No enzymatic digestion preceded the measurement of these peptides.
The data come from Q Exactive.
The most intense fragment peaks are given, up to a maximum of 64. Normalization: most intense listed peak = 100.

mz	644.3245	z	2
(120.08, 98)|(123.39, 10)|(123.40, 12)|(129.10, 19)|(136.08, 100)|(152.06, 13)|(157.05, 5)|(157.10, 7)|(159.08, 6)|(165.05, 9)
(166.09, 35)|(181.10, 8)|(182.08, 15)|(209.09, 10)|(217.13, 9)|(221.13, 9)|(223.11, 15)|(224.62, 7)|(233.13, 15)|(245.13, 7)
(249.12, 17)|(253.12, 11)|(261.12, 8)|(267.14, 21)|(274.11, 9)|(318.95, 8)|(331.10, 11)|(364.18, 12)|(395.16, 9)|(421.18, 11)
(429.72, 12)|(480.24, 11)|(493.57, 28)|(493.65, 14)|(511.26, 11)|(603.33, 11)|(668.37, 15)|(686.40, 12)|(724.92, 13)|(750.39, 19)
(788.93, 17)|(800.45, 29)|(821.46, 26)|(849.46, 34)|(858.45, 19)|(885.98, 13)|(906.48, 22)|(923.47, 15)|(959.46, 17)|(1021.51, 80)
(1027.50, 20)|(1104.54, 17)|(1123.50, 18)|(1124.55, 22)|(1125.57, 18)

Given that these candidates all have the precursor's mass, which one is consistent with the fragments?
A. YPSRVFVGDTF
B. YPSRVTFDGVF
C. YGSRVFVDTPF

A: YPSRVFVGDTF. Compare the matched b and y ions: 11 for A, 5 for B and 2 for C.

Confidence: almost certain, 99%
Explained peaks: 166.09 is y(1); 267.14 is y(2); 1027.50 is y(9); 1124.55 is y(10); 261.12 is b(2); 603.33 is b(5); 750.39 is b(6); 849.46 is b(7); 906.48 is b(8); 1021.51 is b(9); 511.26 is b(9)^2+; 249.12 is y(2)-H2O; 421.18 is y(4)-H2O; 923.47 is y(8)-NH3; 1104.54 is b(10)-H2O; 233.13 is a(2); 129.10 is internal VG-CO; 157.10 is internal VG; 274.11 is internal GDT; 686.40 is internal PSRVFV; 120.08 is imm. F; 136.08 is imm. Y